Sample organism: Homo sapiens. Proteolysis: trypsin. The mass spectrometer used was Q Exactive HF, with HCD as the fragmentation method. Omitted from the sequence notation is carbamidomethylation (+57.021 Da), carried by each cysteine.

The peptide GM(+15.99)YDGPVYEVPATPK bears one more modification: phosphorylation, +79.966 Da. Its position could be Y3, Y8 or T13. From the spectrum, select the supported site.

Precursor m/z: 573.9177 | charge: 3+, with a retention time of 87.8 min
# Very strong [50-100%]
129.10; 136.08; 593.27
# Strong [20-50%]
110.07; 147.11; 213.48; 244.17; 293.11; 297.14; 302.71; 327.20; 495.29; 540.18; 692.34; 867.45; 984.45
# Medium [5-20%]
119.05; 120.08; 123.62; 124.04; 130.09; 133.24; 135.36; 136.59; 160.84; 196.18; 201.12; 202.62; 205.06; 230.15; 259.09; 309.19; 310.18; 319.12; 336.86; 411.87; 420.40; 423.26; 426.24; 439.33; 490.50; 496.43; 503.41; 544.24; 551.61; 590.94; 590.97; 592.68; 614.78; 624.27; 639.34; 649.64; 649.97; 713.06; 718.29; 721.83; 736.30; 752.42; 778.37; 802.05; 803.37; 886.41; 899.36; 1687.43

The signal assigned to y5 2+ at 297.14, y5 at 593.27 and y6 at 692.34 is compatible with T13 and not with Y8. On the basis of y5 2+ at 297.14, y5 at 593.27 and y6 at 692.34, the site that fits is T13, not Y3. T13 is the site: GM(+15.99)YDGPVYEVPAT(+79.97)PK.

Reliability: 99%
Peaks accounted for: 129.10 is y1-H2O, 130.09 is y1-NH3, 136.08 is imm(Y), 147.11 is y1, 205.06 is b2, 244.17 is y2, 293.11 is internal-YE, 297.14 is y5 2+, 327.20 is y3-H3PO4, 495.29 is y5-H3PO4, 540.18 is b5, 593.27 is y5, 692.34 is y6, 718.29 is b7-H2O, 736.30 is b7, 803.37 is y7-H2O, 899.36 is b8, 984.45 is y8